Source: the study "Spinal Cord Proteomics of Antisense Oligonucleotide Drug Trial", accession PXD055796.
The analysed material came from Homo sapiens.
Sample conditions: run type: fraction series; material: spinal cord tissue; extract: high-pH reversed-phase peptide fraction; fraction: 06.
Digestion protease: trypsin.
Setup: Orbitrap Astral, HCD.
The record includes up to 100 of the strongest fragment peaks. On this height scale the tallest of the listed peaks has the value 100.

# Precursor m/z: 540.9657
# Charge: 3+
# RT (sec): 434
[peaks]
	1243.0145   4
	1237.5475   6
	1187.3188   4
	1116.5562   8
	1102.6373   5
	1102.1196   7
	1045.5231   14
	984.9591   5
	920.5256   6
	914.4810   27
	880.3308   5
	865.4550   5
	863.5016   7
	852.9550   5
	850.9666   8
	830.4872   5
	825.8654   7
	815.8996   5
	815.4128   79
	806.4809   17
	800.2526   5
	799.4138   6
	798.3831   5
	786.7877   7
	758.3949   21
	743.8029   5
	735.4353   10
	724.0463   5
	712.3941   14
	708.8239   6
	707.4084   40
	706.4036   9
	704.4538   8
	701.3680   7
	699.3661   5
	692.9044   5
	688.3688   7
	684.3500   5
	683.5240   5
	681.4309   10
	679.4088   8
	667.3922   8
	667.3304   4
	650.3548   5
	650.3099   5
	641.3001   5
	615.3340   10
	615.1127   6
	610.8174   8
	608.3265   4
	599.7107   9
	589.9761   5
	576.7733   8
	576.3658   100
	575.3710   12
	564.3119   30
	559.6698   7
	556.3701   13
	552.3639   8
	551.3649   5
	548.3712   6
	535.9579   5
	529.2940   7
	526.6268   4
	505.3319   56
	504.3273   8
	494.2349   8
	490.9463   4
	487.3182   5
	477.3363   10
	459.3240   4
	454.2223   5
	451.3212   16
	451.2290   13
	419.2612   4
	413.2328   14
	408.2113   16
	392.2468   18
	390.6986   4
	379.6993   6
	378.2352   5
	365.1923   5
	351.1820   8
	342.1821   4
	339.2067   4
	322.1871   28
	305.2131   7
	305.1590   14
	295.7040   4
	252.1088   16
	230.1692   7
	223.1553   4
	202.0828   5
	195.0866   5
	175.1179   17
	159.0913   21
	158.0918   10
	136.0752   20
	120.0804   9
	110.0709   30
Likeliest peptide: (+304.21)-SLAMVGGHLEFR [0.99]
Modified residues: a TMTpro tag on the N-terminus; Formula: C66[13C]7H118N18[15N]2O19S; Monoisotopic mass: 1619.8778 Da; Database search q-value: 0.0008; Source protein: Basement membrane-specific heparan sulfate proteoglycan core protein (HSPG2, P98160); Position in protein: 3981-3992; Taxon: Homo sapiens; Observed mass: 1619.875 Da; Specificity: one end was not made by the enzyme; Residues the ladder does not order: none
Explained peaks: 110.0709 = imm. H; 120.0804 = imm. F; 158.0918 = y1-NH3; 175.1179 = y1; 195.0866 = GH internal; 252.1088 = GGH internal; 305.1590 = y2-NH3; 305.2131 = intact tag; 322.1871 = y2; 342.1821 = y5-H2O++; 365.1923 = GGHL internal; 379.6993 = y6++; 392.2468 = b1; 408.2113 = y7++; 451.2290 = y3; 477.3363 = a2; 487.3182 = b2-H2O; 505.3319 = b2; 529.2940 = b8++; 548.3712 = a3; 564.3119 = y4; 576.3658 = b3; 615.3340 = y11++; 650.3548 = b10++; 679.4088 = a4; 684.3500 = y5-NH3; 701.3680 = y5; 707.4084 = b4; 758.3949 = y6; 798.3831 = y7-NH3; 806.4809 = b5; 815.4128 = y7; 863.5016 = b6; 914.4810 = y8; 920.5256 = b7; 1045.5231 = y9; 1116.5562 = y10